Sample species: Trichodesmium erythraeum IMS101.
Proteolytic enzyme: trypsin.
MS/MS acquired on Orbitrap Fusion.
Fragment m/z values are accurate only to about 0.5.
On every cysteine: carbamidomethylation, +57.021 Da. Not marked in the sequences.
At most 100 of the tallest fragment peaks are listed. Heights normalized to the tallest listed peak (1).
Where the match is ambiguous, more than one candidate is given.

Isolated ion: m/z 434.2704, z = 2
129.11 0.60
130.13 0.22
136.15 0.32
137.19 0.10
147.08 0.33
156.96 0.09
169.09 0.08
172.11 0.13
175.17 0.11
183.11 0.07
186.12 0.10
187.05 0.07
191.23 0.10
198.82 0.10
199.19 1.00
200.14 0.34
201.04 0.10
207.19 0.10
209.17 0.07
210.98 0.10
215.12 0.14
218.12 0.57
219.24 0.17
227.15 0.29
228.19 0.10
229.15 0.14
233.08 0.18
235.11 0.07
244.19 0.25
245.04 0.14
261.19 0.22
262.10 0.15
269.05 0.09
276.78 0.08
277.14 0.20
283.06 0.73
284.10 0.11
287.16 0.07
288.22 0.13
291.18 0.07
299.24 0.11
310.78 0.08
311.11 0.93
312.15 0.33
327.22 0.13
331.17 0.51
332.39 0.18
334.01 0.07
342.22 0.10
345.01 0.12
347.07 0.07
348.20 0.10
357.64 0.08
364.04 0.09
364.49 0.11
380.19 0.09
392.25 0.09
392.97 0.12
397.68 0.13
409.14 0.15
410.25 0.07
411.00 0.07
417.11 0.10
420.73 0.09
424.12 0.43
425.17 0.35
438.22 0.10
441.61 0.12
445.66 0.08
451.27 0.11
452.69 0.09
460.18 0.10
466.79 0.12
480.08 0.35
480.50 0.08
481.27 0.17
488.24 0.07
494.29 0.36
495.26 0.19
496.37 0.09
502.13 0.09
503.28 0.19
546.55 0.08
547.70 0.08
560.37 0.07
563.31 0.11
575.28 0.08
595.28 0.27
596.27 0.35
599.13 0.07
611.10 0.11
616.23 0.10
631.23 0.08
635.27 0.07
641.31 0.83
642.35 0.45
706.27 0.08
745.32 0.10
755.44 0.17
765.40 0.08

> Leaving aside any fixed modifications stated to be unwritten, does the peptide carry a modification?
No modification to report.

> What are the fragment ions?
- y1-H2O, 129.11
- imm. Y, 136.15
- y1, 147.08
- a2, 199.19
- b2-H2O, 209.17
- y2, 218.12
- b2, 227.15
- y3, 331.17
- y4, 494.29
- y5, 641.31
- y5 iso1, 642.35

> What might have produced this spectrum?
  LLFYLAK, probability 0.99